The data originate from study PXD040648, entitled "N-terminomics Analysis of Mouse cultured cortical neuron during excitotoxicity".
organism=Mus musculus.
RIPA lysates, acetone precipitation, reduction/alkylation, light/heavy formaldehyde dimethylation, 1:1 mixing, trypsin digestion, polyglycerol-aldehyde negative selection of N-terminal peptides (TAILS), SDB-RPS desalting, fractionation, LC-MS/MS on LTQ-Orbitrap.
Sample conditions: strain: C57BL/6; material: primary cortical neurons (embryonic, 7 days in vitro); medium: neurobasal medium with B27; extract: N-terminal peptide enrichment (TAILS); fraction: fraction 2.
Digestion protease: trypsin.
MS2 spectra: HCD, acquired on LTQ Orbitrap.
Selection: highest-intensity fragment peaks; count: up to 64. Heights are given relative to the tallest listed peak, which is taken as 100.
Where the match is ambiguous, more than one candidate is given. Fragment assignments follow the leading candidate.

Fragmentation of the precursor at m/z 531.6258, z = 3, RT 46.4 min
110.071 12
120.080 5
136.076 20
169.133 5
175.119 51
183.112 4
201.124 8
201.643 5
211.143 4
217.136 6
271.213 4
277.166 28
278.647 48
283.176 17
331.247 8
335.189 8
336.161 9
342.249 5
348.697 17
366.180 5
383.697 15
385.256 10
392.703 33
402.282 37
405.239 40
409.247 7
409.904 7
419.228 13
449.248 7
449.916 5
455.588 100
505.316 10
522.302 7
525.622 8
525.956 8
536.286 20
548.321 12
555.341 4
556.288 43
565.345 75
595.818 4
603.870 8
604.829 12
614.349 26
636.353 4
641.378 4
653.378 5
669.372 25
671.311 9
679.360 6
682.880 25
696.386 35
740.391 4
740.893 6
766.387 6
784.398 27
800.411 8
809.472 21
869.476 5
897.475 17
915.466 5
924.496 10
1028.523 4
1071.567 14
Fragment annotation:
175.12 y1
331.25 y2
402.28 y3
201.64 y3²⁺
565.35 y4
283.18 y4²⁺
696.39 y5
348.70 y5²⁺
809.47 y6
405.24 y6²⁺
924.50 y7
1071.57 y8
536.29 y8²⁺
614.35 y9²⁺
409.90 y9³⁺
682.88 y10²⁺
455.59 y10³⁺
740.39 y11²⁺
366.18 b3
522.30 b4
669.37 b5
335.19 b5²⁺
784.40 b6
392.70 b6²⁺
897.48 b7
449.25 b7²⁺
1028.52 b8
385.26 y3-NH3
548.32 y4-NH3
679.36 y5-NH3
766.39 b6-H2O
383.70 b6-H2O²⁺
201.12 a2
641.38 a5
525.62 parent-H2O³⁺
419.23 int K[Dimethyl]FD
556.29 int DHK[Dimethyl]F
110.07 imm H
120.08 imm F
136.08 imm Y
525.96 parent-H2O³⁺ isotope
740.89 y11²⁺ isotope
Best candidate: LDHK[Dimethyl]FDLMYAK[Dimethyl]R
Posterior probability: 90%
PTMs: dimethylation on K4 and dimethylation on K11 | Calculated mass: 1591.8545 Da | Precursor error: +0.7 ppm | Bonds covered: 11 of 11 | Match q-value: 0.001 | Neutral mass: 1591.856 Da